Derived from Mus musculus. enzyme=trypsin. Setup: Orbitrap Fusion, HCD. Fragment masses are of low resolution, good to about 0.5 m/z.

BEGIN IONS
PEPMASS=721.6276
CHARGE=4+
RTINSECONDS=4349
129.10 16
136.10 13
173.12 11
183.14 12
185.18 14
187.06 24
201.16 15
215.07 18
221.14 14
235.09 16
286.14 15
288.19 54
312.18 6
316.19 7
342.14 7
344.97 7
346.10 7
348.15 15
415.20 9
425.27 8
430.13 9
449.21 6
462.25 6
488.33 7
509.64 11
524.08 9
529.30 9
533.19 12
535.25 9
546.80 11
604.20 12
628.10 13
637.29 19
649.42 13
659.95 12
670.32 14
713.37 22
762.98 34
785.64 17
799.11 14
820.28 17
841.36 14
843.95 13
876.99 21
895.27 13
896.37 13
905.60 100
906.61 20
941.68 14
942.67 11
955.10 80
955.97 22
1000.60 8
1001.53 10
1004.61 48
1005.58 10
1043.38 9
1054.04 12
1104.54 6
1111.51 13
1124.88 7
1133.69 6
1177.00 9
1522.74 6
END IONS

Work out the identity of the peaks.
* 288.19 = y2 +LR
* 286.14 = y5++ +PAD
* 535.25 = y10++
* 713.37 = y13++ +EVK
* 762.98 = y14++ +V
* 546.80 = y15+++ +L
* 876.99 = y16++ +D
* 905.60 = y17++ +G
* 604.20 = y17+++
* 955.10 = y18++ +V
* 637.29 = y18+++
* 1004.61 = y19++ +V
* 670.32 = y19+++
* 1054.04 = y20++ +V
* 1111.51 = y21++ +D
* 235.09 = b2 +M[Oxidation]S
* 348.15 = b3 +I
* 462.25 = b4 +N
* 533.19 = b5 +A
* 488.33 = b9++
* 843.95 = b16++

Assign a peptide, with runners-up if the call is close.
{"M[Oxidation]SINAEDVVVGDLVEVKGGDRIPADLR": 0.99}

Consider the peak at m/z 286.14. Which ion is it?
The peak at m/z 286.14 belongs to y5++, i.e. the last 5 residues (PADLR), charge 2+.

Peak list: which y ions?
y2, y5, y10, y13, y14, y15, y16, y17, y18, y19, y20 and y21.

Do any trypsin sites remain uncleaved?
2 skipped, after K17 and R21.

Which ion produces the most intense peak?
m/z: 905.60 | Ion: y17++ | Description: the last 17 residues (GDLVEVKGGDRIPADLR), charge 2+